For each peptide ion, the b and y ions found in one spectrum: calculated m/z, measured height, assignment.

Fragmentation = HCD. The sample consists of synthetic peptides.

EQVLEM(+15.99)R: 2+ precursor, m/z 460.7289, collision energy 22
175.1190 : 5.0 = y1; 258.1085 : 24.0 = b2; 282.6441 : 6.0 = y4++; 322.1544 : 26.0 = y2; 332.1783 : 20.0 = y5++; 357.1768 : 7.0 = b3
396.2076 : 3.0 = y6++; 451.1969 : 85.0 = y3; 564.2810 : 100.0 = y4; 663.3494 : 66.0 = y5

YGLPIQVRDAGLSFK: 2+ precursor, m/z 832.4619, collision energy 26
381.2133 : 14.3 = y3; 622.3559 : 28.6 = y6; 665.8775 : 100.0 = y12++; 1042.5680 : 14.3 = b9; 1330.7478 : 14.3 = y12

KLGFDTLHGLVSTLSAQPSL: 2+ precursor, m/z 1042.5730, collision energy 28
219.1339 : 11.0 = y2; 316.1867 : 100.0 = y3; 444.2453 : 8.0 = y4; 446.2762 : 1.0 = b4; 515.2824 : 1.0 = y5; 541.8033 : 2.0 = b10++
561.3031 : 4.0 = b5; 591.3375 : 5.0 = b11++; 602.3144 : 2.0 = y6; 634.8535 : 2.0 = b12++; 685.3774 : 5.0 = b13++; 715.3985 : 2.0 = y7
741.9194 : 11.0 = b14++; 775.4349 : 5.0 = b7; 785.4354 : 14.0 = b15++; 816.4462 : 1.0 = y8; 820.9540 : 16.0 = b16++; 884.9832 : 75.0 = b17++
903.4782 : 2.0 = y9; 912.4938 : 10.0 = b8; 933.5096 : 5.0 = b18++; 969.5153 : 2.0 = b9; 977.0256 : 5.0 = b19++; 1082.5994 : 7.0 = b10
1181.6677 : 12.0 = b11; 1268.6997 : 2.0 = b12; 1309.7111 : 1.0 = y13; 1369.7474 : 2.0 = b13; 1482.8315 : 2.0 = b14; 1569.8635 : 1.0 = b15
1768.9592 : 2.0 = b17

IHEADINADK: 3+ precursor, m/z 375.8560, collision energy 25
147.1128 : 13.0 = y1; 224.1135 : 2.0 = y4++; 226.1186 : 4.0 = b4++; 251.1503 : 26.0 = b2; 262.1397 : 19.0 = y2; 280.6556 : 2.0 = y5++
283.6321 : 6.0 = b5++; 333.1768 : 32.0 = y3; 380.1928 : 15.0 = b3; 447.2198 : 54.0 = y4; 451.2299 : 12.0 = b4; 560.3038 : 4.0 = y5
566.2569 : 100.0 = b5; 679.3409 : 9.0 = b6

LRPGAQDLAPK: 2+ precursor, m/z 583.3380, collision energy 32
147.1128 : 10.0 = y1; 244.1656 : 100.0 = y2; 270.1924 : 11.0 = b2; 315.2027 : 9.0 = y3; 369.6983 : 6.0 = b7++; 426.2403 : 6.0 = b8++
428.2867 : 13.0 = y4; 448.7455 : 5.0 = y9++; 461.7589 : 5.0 = b9++; 623.3624 : 2.0 = b6; 738.3893 : 46.0 = b7; 851.4734 : 16.0 = b8
896.4836 : 13.0 = y9; 922.5105 : 80.0 = b9

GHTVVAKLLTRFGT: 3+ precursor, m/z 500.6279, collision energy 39
120.0655 : 6.0 = y1; 195.0876 : 100.0 = b2; 296.1353 : 46.0 = b3; 324.1554 : 2.0 = y3; 395.2037 : 22.0 = b4; 403.7478 : 2.0 = b8++
468.2873 : 5.0 = y8++; 480.2565 : 13.0 = y4; 494.2722 : 18.0 = b5; 503.8058 : 2.0 = y9++; 553.3400 : 2.0 = y10++; 565.3093 : 14.0 = b6
581.3042 : 69.0 = y5; 602.8743 : 1.0 = y11++; 653.3981 : 1.0 = y12++; 693.4042 : 1.0 = b7; 694.3882 : 95.0 = y6; 807.4723 : 58.0 = y7
935.5673 : 9.0 = y8; 1006.6044 : 12.0 = y9; 1105.6729 : 5.0 = y10

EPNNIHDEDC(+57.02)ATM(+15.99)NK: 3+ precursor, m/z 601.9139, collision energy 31
147.1128 : 8.0 = y1; 255.1230 : 9.0 = y4++; 261.1557 : 28.0 = y2; 290.6416 : 5.0 = y5++; 370.6569 : 22.0 = y6++; 408.1911 : 28.0 = y3
509.2388 : 100.0 = y4; 580.2759 : 90.0 = y5; 618.7346 : 73.0 = y10++; 675.2767 : 38.0 = y11++; 732.2981 : 23.0 = y12++; 740.3066 : 41.0 = y6
772.2930 : 7.0 = b13++; 789.3196 : 26.0 = y13++; 837.8459 : 3.0 = y14++; 855.3335 : 20.0 = y7; 984.3761 : 6.0 = y8; 1099.4031 : 18.0 = y9
1236.4619 : 5.0 = y10

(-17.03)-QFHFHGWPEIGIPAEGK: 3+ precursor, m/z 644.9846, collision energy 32
147.1128 : 6.0 = y1; 204.1343 : 12.0 = y2; 251.1370 : 7.0 = y5++; 333.1768 : 10.0 = y3; 340.6506 : 4.0 = b5++; 369.1613 : 3.0 = b6++
396.1666 : 14.0 = b3; 404.2140 : 6.0 = y4; 462.2010 : 20.0 = b7++; 501.2667 : 100.0 = y5; 505.7795 : 17.0 = y10++; 510.7274 : 14.0 = b8++
543.2350 : 9.0 = b4; 575.2487 : 17.0 = b9++; 614.3508 : 7.0 = y6; 631.7907 : 1.0 = b10++; 660.3015 : 4.0 = b11++; 671.3723 : 37.0 = y7
680.2939 : 12.0 = b5; 737.3154 : 31.0 = b6; 784.4564 : 20.0 = y8; 913.4989 : 7.0 = y9; 923.3947 : 27.0 = b7; 1010.5517 : 8.0 = y10
1149.4901 : 12.0 = b9; 1319.5956 : 5.0 = b11

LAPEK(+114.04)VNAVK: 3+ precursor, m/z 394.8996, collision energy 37
147.1128 : 100.0 = y1; 185.1284 : 51.0 = b2; 216.1343 : 3.0 = y4++; 246.1812 : 36.0 = y2; 317.2183 : 27.0 = y3; 431.2613 : 42.0 = y4
499.7851 : 7.0 = y8++; 530.3297 : 29.0 = y5; 772.4676 : 15.0 = y6; 901.5101 : 16.0 = y7

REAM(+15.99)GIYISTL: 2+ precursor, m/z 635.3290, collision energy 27
132.1019 : 9.0 = y1; 233.1496 : 44.0 = y2; 286.1510 : 1.0 = b2; 320.1816 : 20.0 = y3; 337.6682 : 17.0 = b6++; 419.1998 : 29.0 = b7++
433.2657 : 3.0 = y4; 475.7419 : 16.0 = b8++; 504.2235 : 5.0 = b4; 519.2579 : 11.0 = b9++; 561.2449 : 4.0 = b5; 596.3290 : 6.0 = y5
674.3290 : 74.0 = b6; 837.3923 : 99.0 = b7; 950.4764 : 100.0 = b8; 1037.5084 : 48.0 = b9; 1138.5562 : 10.0 = b10

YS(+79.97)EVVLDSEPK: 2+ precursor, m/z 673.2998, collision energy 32
147.1128 : 9.0 = y1; 244.1656 : 100.0 = y2; 331.0690 : 7.0 = b2; 373.2082 : 4.0 = y3; 460.1116 : 3.0 = b3; 460.2402 : 39.0 = y4
559.1800 : 3.0 = b4; 575.2672 : 37.0 = y5; 688.3512 : 74.0 = y6; 787.4196 : 85.0 = y7; 886.4880 : 38.0 = y8; 1015.5306 : 13.0 = y9
1182.5289 : 3.0 = y10